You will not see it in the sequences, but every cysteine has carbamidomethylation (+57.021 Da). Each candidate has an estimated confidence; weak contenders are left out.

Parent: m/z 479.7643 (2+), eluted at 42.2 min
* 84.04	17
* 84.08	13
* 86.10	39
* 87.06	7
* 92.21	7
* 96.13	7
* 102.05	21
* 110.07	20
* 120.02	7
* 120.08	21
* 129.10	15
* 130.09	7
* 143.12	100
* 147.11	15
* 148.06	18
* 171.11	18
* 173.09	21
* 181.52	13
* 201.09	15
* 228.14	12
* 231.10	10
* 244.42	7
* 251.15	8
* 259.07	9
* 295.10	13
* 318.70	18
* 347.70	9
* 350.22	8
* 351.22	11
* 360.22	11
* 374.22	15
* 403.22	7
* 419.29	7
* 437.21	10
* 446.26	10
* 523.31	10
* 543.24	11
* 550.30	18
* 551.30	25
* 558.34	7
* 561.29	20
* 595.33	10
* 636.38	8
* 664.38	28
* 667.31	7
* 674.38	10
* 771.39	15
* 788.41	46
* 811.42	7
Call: GINLDEAVK
Conf.: confident, 99%
Alternatives: none
Formula: C41H71N11O15
Calculated monoisotopic mass: 957.5131 Da
Mass error: +1.0 ppm
Share of listed intensity explained: 46%
Backbone bonds with an ion: 5 of 8
Protein's organism: Toxoplasma gondii
Order not fixed by the main ion series: G1-I2, E6-V8
Fragment ions:
m/z 147.11: y1
m/z 446.26: y4
m/z 561.29: y5
m/z 674.38: y6
m/z 788.41: y7
m/z 171.11: b2
m/z 129.10: y1-H2O
m/z 130.09: y1-NH3
m/z 771.39: y7-NH3
m/z 143.12: a2
m/z 84.04: E-H2O immonium
m/z 84.08: K-NH3 immonium
m/z 86.10: L/I immonium
m/z 87.06: N immonium
m/z 102.05: E immonium

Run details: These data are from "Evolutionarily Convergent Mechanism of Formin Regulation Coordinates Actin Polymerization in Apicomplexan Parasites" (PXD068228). Species: Toxoplasma gondii ME49. Recorded for this sample: strain: ME49; extract: in-gel tryptic digest. The digest was prepared with trypsin. Instrument: Orbitrap Eclipse.